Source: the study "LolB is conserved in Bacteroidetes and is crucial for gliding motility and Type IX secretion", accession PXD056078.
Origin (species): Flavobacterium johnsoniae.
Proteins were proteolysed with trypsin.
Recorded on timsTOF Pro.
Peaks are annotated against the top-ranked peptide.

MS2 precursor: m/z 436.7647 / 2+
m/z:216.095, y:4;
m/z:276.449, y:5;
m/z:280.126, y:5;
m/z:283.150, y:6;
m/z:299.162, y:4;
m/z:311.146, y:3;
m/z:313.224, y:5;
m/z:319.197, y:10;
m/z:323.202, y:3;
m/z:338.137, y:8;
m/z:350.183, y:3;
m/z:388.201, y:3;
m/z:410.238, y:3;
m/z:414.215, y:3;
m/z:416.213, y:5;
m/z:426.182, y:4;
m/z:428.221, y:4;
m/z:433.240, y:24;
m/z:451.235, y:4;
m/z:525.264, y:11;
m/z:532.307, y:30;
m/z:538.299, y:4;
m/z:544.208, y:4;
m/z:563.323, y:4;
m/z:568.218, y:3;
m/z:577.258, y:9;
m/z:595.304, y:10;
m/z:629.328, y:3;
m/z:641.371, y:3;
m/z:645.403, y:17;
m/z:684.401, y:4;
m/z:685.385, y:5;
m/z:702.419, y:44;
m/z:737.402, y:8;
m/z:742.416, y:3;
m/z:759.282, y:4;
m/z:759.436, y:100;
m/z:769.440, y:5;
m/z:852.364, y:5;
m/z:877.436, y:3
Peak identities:
319.197  y3
433.240  y4
532.307  y5
645.403  y6
323.202  y6²⁺
702.419  y7
759.436  y8
416.213  y4-NH3
684.401  y7-H2O
685.385  y7-NH3
742.416  y8-NH3
Top hit: LGGLVNTAK
Posterior probability: 0.99
Formula: C38H69N11O12
Mass error: +2.4 ppm
Stretches of unproven order: T7-K9